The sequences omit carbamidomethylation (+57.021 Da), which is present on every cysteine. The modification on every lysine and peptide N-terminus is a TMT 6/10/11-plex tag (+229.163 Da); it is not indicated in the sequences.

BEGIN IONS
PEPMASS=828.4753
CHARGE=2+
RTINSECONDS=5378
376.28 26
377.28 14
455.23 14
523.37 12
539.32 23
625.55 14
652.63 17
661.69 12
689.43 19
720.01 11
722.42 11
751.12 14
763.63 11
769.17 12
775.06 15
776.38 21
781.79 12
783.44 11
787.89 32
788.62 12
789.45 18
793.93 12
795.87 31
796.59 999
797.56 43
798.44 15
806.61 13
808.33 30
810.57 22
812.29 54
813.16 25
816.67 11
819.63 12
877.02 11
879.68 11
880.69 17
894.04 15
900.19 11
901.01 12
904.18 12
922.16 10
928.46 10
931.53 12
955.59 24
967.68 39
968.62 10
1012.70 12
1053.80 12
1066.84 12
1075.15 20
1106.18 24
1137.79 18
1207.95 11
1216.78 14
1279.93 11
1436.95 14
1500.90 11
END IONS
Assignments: 376.28 -> y1 | 539.32 -> y2 | 776.38 -> b6 | 967.68 -> y6 | 968.62 -> y6 M+1
Possible identities: {"M(+15.99)AAGISVELYK": "90%"}
Precursor mass error: -0.6 ppm
Explained intensity: 6%
Bonds covered: 4 of 10
From protein: Retinoid-inducible serine carboxypeptidase (Scpep1, Q920A5)
Location: 172-182
Stretches of unproven order: M1-I5, V7-L9

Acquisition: This sample is of Mus musculus origin. Live cells incubated with HMO probes (25 µM, 30 min), UV 365 nm crosslinked, lysed; CuAAC with biotin-PEG4-azide, streptavidin enrichment, on-bead trypsin digestion, TMT labeling, pooled; Orbitrap Fusion/Fusion Lumos LC-MS/MS. The sample: strain: RAW 264.7; material: macrophage cells; extract: streptavidin enrichment of probe-crosslinked proteins. For digestion, trypsin was used. Fragmentation was carried out by CID. Fragment m/z values are accurate only to about 0.5.